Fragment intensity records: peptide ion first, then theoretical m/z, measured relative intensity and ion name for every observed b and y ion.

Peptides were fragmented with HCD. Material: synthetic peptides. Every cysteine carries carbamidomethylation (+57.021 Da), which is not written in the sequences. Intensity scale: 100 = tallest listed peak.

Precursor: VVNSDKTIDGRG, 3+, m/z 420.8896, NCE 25
• Peak: 199.144 / 12 [b2]
• Peak: 289.162 / 8 [y3]
• Peak: 373.711 / 2 [y7 2+]
• Peak: 404.189 / 6 [y4]
• Peak: 431.225 / 3 [y8 2+]
• Peak: 474.741 / 10 [y9 2+]
• Peak: 517.273 / 4 [y5]
• Peak: 531.762 / 100 [y10 2+]
• Peak: 581.297 / 33 [y11 2+]
• Peak: 618.321 / 8 [y6]
• Peak: 746.416 / 2 [y7]
• Peak: 861.442 / 1 [y8]

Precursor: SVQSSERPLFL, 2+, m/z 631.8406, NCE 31
• Peak: 132.102 / 10 [y1]
• Peak: 187.108 / 28 [b2]
• Peak: 279.170 / 21 [y2]
• Peak: 315.166 / 14 [b3]
• Peak: 387.691 / 2 [b7 2+]
• Peak: 489.307 / 7 [y4]
• Peak: 538.790 / 3 [y9 2+]
• Peak: 645.408 / 12 [y5]
• Peak: 774.451 / 12 [y6]
• Peak: 861.483 / 39 [y7]
• Peak: 871.427 / 2 [b8]
• Peak: 948.515 / 100 [y8]
• Peak: 984.511 / 18 [b9]
• Peak: 1076.573 / 61 [y9]
• Peak: 1131.579 / 3 [b10]

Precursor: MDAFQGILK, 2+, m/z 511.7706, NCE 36
• Peak: 147.113 / 32 [y1]
• Peak: 247.075 / 100 [b2]
• Peak: 260.197 / 47 [y2]
• Peak: 318.112 / 33 [b3]
• Peak: 353.218 / 1 [y6 2+]
• Peak: 373.281 / 13 [y3]
• Peak: 430.302 / 53 [y4]
• Peak: 465.180 / 1 [b4]
• Peak: 558.361 / 27 [y5]
• Peak: 650.260 / 1 [b6]
• Peak: 705.429 / 38 [y6]
• Peak: 776.466 / 55 [y7]
• Peak: 891.493 / 63 [y8]

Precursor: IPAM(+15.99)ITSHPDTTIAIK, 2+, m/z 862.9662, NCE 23
• Peak: 147.113 / 14 [y1]
• Peak: 211.144 / 8 [b2]
• Peak: 260.197 / 18 [y2]
• Peak: 282.181 / 3 [b3]
• Peak: 331.234 / 24 [y3]
• Peak: 429.217 / 25 [b4]
• Peak: 444.318 / 4 [y4]
• Peak: 542.301 / 19 [b5]
• Peak: 545.366 / 5 [y5]
• Peak: 592.320 / 2 [y11 2+]
• Peak: 641.311 / 12 [b12 2+]
• Peak: 643.348 / 8 [b6]
• Peak: 646.413 / 14 [y6]
• Peak: 697.853 / 17 [b13 2+]
• Peak: 722.379 / 12 [y13 2+]
• Peak: 730.380 / 5 [b7]
• Peak: 733.371 / 98 [b14 2+]
• Peak: 757.898 / 23 [y14 2+]
• Peak: 789.913 / 32 [b15 2+]
• Peak: 806.424 / 100 [y15 2+]
• Peak: 858.493 / 70 [y8]
• Peak: 867.439 / 34 [b8]
• Peak: 995.552 / 20 [y9]
• Peak: 1079.519 / 8 [b10]
• Peak: 1082.584 / 16 [y10]
• Peak: 1180.567 / 3 [b11]
• Peak: 1183.632 / 28 [y11]
• Peak: 1281.614 / 4 [b12]
• Peak: 1296.716 / 11 [y12]
• Peak: 1394.698 / 10 [b13]
• Peak: 1465.736 / 13 [b14]
• Peak: 1514.788 / 12 [y14]
• Peak: 1578.820 / 10 [b15]

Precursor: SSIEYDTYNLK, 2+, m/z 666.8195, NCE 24
• Peak: 147.113 / 5 [y1]
• Peak: 175.071 / 16 [b2]
• Peak: 260.197 / 5 [y2]
• Peak: 288.155 / 19 [b3]
• Peak: 374.240 / 9 [y3]
• Peak: 417.198 / 30 [b4]
• Peak: 458.724 / 2 [y7 2+]
• Peak: 523.245 / 1 [y8 2+]
• Peak: 537.303 / 8 [y4]
• Peak: 579.787 / 31 [y9 2+]
• Peak: 580.261 / 2 [b5]
• Peak: 623.304 / 2 [y10 2+]
• Peak: 638.351 / 16 [y5]
• Peak: 695.288 / 2 [b6]
• Peak: 753.378 / 45 [y6]
• Peak: 796.336 / 2 [b7]
• Peak: 916.441 / 100 [y7]
• Peak: 1045.484 / 87 [y8]
• Peak: 1158.568 / 13 [y9]
• Peak: 1186.526 / 1 [b10]

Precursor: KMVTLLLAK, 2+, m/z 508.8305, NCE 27
• Peak: 147.113 / 35 [y1]
• Peak: 218.150 / 37 [y2]
• Peak: 260.143 / 20 [b2]
• Peak: 331.234 / 18 [y3]
• Peak: 359.211 / 16 [b3]
• Peak: 444.318 / 12 [y4]
• Peak: 460.259 / 4 [b4]
• Peak: 557.402 / 10 [y5]
• Peak: 573.343 / 6 [b5]
• Peak: 658.450 / 45 [y6]
• Peak: 686.427 / 14 [b6]
• Peak: 757.518 / 98 [y7]
• Peak: 799.511 / 16 [b7]
• Peak: 870.548 / 14 [b8]
• Peak: 888.559 / 100 [y8]